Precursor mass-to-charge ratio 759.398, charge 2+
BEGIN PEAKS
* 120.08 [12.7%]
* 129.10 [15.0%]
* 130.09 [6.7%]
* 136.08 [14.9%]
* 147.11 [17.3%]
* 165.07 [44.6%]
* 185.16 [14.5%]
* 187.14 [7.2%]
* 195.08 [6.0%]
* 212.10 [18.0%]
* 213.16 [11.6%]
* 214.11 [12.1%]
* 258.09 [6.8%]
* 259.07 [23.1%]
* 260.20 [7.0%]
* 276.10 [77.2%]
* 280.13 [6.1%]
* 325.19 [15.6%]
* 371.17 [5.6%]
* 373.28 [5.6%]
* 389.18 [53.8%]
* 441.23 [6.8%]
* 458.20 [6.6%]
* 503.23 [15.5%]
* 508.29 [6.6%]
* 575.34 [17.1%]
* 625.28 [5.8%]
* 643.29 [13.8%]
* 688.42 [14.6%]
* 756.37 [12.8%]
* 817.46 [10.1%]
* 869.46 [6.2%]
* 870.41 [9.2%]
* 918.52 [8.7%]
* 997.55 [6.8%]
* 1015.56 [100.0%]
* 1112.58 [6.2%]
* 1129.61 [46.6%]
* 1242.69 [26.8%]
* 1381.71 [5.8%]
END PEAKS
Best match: M[+15.9949]QLNPTEISDLIK
Certainty: very high, 99%
Could also be: none in contention
Mods: oxidation on M1; Formula: C65H112N16O23S; Calculated mass: 1516.7807 Da; Share of listed intensity explained: 75%; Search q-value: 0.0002; Measured neutral mass: 1516.781 Da
Labelled peaks:
y1 147.11
y2 260.20
y3 373.28
y5 575.34
y6 688.42
y7 817.46
y8 918.52
y9 1015.56
y9^2+ 508.29
y10 1129.61
y11 1242.69
b2 276.10
b3 389.18
b4 503.23
y1-H2O 129.10
y1-NH3 130.09
y9-H2O 997.55
y10-NH3 1112.58
b2-CH4SO 212.10
b2-H2O 258.09
b2-NH3 259.07
b3-CH4SO 325.19
b3-H2O 371.17
internal-PTEI 441.23
internal-PTEISD 643.29

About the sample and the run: Sample conditions: organism: microbial mat metagenome (Epsilon- and Gammaproteobacteria); material: filamentous microbial biofilm; setting: shallow-water marine gas vent, about 3 m depth; extract: total protein, Laemmli buffer and urea, in-gel trypsin digest; method: label-free nanoLC-MS/MS, C18, Q Exactive HF, data-dependent acquisition. The peptides result from digestion with trypsin.